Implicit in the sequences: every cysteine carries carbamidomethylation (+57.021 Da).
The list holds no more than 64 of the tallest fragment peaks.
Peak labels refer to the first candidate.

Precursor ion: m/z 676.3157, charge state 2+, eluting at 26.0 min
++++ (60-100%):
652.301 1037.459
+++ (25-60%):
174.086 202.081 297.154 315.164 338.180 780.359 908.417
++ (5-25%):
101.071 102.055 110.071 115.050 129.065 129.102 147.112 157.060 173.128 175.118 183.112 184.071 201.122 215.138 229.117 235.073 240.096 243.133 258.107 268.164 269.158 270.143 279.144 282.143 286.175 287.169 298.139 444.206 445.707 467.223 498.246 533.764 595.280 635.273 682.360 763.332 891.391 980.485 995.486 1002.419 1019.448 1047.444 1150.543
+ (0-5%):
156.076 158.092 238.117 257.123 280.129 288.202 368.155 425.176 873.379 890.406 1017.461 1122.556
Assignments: 175.118 -> y_1, 338.180 -> y_2, 467.223 -> y_3, 595.280 -> y_4, 652.301 -> y_5, 780.359 -> y_6, 908.417 -> y_7, 1037.459 -> y_8, 1150.543 -> y_9, 202.081 -> b_2, 315.164 -> b_3, 444.206 -> b_4, 158.092 -> y_1-NH3, 635.273 -> y_5-NH3, 763.332 -> y_6-NH3, 890.406 -> y_7-H2O, 891.391 -> y_7-NH3, 445.707 -> y_7-H2O 2+, 1019.448 -> y_8-H2O, 184.071 -> b_2-H2O, 297.154 -> b_3-H2O, 298.139 -> b_3-NH3, 174.086 -> a_2, 287.169 -> a_3, 173.128 -> internal SI-CO, 183.112 -> internal SI-H2O, 201.122 -> internal SI, 215.138 -> internal IE-CO, 240.096 -> internal EQ-H2O, 243.133 -> internal IE, 257.123 -> internal QQ, 258.107 -> internal EQ, 101.071 -> Imm-Q, 102.055 -> Imm-E
Candidates, best first:
  NSIEQQGQEYR	0.99
Modified residues: none
Chemical formula: C55H86N18O22
Intensity explained: 77%
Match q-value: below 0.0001
Observed mass: 1350.617 Da
Residues whose order the peaks leave open: N1-S2

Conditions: The biological source of the sample is Sparus aurata. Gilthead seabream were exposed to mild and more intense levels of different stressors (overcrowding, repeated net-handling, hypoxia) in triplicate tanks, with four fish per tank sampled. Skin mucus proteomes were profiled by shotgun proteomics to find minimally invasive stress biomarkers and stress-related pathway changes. Sample conditions: material: skin mucus; treatment: hypoxia. Enzyme: trypsin. Measured on Q Exactive.